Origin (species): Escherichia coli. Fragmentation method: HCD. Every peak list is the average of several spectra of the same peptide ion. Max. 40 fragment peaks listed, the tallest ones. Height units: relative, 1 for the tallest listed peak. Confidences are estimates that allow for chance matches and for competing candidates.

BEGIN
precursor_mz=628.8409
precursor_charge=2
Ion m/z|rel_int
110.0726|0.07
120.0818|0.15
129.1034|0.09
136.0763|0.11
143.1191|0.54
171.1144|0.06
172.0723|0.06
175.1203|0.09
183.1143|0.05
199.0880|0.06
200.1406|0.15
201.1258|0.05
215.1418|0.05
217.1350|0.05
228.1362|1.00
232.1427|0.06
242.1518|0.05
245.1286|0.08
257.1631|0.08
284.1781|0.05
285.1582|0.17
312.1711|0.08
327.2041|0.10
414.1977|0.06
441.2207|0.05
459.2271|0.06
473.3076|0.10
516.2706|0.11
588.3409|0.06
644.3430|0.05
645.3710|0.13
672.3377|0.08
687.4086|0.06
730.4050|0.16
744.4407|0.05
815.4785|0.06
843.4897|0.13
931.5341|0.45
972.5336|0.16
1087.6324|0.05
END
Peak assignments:
imm H: 110.0726
imm F: 120.0818
b2+: 172.0723
y1+: 175.1203
y2+: 232.1427
a3+: 257.1631
b3+: 285.1582
b4+: 414.1977
y4+: 516.2706
y6+: 730.4050
y7+: 843.4897
y8+: 972.5336
ID: (carb)-AGIELTLFHGR
Confidence: 99%
Modified residues: carbamylation on the N-terminus | Monoisotopic mass: 1255.6673 Da | Matched intensity: 26% | Backbone bonds with an ion: 7 of 10 | Protein: Phosphoenolpyruvate carboxylase (ppc, P00864) | Residues: 571-581 | Organism: Escherichia coli | Stretches of unproven order: A1-G2, T6-L7, F8-H9